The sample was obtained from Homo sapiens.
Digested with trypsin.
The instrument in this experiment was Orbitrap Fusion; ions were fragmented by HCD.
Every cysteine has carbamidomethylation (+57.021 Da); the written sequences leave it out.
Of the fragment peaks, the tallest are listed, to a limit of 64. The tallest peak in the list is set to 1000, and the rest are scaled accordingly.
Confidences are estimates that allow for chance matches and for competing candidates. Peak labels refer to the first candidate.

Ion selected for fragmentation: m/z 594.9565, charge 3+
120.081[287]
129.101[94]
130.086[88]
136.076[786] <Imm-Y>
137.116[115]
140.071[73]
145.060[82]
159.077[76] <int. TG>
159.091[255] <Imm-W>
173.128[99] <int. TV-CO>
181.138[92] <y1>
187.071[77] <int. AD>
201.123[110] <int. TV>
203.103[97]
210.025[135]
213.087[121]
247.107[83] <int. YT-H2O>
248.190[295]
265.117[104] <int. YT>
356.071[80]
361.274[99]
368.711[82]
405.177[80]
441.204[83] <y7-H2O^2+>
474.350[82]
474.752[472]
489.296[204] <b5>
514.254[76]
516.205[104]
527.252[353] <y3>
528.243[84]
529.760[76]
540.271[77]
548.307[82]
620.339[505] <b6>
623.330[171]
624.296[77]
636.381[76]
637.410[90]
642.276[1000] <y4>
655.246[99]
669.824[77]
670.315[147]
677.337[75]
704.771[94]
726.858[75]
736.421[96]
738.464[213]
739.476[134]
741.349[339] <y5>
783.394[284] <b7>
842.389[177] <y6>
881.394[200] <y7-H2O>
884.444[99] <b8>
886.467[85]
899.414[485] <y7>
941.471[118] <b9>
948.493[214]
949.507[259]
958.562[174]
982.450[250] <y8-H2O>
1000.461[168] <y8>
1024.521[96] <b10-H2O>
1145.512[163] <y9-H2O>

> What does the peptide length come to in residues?
15 residues in total.

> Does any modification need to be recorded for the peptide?
Yes, it is modified: a SILAC label on K1 and a heavy SILAC label on R15.

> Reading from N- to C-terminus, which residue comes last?
The residue is arginine (R).

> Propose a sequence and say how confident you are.
K[+4.0251]GADIMYTGTVDCWR[+6.0201] (confident)